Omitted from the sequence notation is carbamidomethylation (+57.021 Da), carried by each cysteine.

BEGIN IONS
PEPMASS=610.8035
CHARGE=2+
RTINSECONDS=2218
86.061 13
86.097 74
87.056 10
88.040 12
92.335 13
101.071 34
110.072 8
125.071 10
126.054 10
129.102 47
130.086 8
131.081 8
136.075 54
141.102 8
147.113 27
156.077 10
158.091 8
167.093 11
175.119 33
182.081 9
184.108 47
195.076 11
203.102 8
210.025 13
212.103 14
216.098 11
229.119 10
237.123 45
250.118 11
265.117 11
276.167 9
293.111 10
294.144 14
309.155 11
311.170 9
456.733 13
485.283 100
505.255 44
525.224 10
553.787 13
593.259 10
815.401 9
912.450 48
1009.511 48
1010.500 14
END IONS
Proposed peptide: NPPPNTDPNVR (confident, 99%)
Theoretical neutral mass: 1219.5945 Da | Precursor error: -1.7 ppm | Explained intensity: 46% | Taxon: Danio rerio
Interpreted peaks: a1 = 87.06, imm D = 88.04, y1-NH3 = 158.09, y1 = 175.12, a2 = 184.11, b2-NH3 = 195.08, b2 = 212.10, int(NT) = 216.10, b3 = 309.16, int(PNV) = 311.17, y8++ = 456.73, y4 = 485.28, y9++ = 505.26, y10++ = 553.79, y7 = 815.40, y8 = 912.45, y9 = 1009.51

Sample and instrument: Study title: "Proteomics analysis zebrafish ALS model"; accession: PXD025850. The biological material was derived from Danio rerio. Digestion of the proteins employed trypsin. Instrument used: Q Exactive.